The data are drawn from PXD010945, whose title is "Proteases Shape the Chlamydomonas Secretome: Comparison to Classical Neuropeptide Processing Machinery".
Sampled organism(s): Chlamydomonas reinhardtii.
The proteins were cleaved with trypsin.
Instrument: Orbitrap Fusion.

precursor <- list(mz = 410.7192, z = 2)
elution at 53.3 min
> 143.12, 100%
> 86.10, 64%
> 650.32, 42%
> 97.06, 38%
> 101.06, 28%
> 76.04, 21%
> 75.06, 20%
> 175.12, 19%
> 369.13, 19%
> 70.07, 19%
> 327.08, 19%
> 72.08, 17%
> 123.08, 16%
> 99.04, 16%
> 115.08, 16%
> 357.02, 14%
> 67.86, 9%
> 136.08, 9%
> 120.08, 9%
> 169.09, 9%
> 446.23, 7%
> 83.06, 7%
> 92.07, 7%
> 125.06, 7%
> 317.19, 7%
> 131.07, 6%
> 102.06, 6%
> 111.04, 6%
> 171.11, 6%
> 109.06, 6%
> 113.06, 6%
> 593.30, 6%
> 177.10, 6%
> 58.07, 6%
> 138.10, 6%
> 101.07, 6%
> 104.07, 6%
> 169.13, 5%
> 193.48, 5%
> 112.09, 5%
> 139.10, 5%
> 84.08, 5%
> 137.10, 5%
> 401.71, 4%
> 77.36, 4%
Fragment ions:
mz,ion
175.12,y1 +R
317.19,y3 +AA
446.23,y4 +E
593.30,y5 +F
650.32,y6 +G
171.11,b2 +GI
143.12,a2
401.71,precursor-H2O^2
86.10,immonium L/I
102.06,immonium E
112.09,immonium R-NH3
120.08,immonium F
Ranking:
1. GIGFEAAR (almost certain)
Modified residues: none | Formula: C36H57N11O11 | Calculated mass: 819.4239 Da | Mass error: -0.1 ppm | Matched intensity: 43% | Backbone bonds with an ion: 5 of 7 | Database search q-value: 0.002 | Protein: Uncharacterized protein (CHLRE_17g731350v5, A0A2K3CQZ5) | Protein's organism: Chlamydomonas reinhardtii